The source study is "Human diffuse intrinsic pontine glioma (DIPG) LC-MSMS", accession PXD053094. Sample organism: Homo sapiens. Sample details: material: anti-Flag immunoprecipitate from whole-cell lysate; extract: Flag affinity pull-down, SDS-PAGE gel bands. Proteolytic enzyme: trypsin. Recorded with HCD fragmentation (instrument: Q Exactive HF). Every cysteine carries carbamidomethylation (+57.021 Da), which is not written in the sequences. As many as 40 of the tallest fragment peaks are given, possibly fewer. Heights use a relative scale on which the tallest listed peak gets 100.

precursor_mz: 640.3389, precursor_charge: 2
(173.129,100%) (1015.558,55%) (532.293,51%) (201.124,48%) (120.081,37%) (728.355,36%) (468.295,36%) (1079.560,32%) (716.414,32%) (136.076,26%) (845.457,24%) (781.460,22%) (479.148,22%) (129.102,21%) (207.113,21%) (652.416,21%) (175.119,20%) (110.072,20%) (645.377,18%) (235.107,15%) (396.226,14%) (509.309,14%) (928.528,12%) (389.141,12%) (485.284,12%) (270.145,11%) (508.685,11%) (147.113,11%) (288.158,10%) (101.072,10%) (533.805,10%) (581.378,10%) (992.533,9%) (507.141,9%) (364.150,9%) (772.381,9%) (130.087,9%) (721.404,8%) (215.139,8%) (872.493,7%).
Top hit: TVSFEALPIM(ox)R
ID confidence: high
Calculated mass: 1278.6642 Da
Precursor mass error: -0.8 ppm
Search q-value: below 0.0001
Protein's organism: Homo sapiens
Observed mass: 1278.663 Da
Order not fixed by the main ion series: T1-V2, F4-E5, P8-M10
Assignments:
immonium F 120.081
a2 173.129
y1 175.119
b2 201.124
SF-CO internal 207.113
SF internal 235.107
b3-H2O 270.145
b3 288.158
SFE internal 364.150
y4-CH4SO 468.295
y4 532.293
y5-CH4SO 581.378
y5 645.377
y6-CH4SO 652.416
y6 716.414
y7-CH4SO 781.460
y8-CH4SO 928.528
y8 992.533
y9-CH4SO 1015.558
y9 1079.560